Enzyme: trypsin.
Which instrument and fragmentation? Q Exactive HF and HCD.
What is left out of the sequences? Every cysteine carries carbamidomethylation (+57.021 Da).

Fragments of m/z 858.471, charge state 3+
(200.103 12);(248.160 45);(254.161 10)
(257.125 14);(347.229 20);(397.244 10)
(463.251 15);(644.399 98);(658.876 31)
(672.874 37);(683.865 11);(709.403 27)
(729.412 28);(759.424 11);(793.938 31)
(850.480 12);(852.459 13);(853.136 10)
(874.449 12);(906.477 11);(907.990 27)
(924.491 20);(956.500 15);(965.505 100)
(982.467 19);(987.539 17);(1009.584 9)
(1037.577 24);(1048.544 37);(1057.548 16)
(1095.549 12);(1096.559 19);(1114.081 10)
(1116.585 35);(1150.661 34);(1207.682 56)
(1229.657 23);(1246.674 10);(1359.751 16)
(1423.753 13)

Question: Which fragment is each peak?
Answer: y2+ at 248.160, y3+ at 347.229, y6+ at 644.399, y7+ at 759.424, y8+ at 874.449, y9+ at 987.539, y10+ at 1116.585, y11+ at 1229.657, y12++ at 683.865, y13+ at 1423.753, b2+ at 254.161, b7+ at 709.403, b10+ at 924.491, b11+ at 1037.577, b12+ at 1150.661, b13+ at 1207.682, b14++ at 672.874, b15++ at 729.412, b16++ at 793.938, b17++ at 850.480, b18++ at 907.990, b19++ at 965.505, b21++ at 1057.548, b22++ at 1114.081, b10-H2O+ at 906.477, b19-H2O++ at 956.500, b21-H2O++ at 1048.544, a11+ at 1009.584, precursor-H2O+++ at 852.459, PSLV internal at 397.244

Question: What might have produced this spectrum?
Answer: RPGAVLDAGSLLGHLELDDPSLVTK, firm, 99%

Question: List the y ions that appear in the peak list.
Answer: y2, y3, y6, y7, y8, y9, y10, y11, y12 and y13.

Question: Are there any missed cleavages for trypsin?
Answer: No, none.

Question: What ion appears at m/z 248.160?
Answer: Peak at m/z 248.160, assigned y2+: the last 2 residues (TK), charge 1+.

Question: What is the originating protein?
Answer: Acetyl-CoA carboxylase, isoform A (Acc, A1Z784), residues 941 to 965.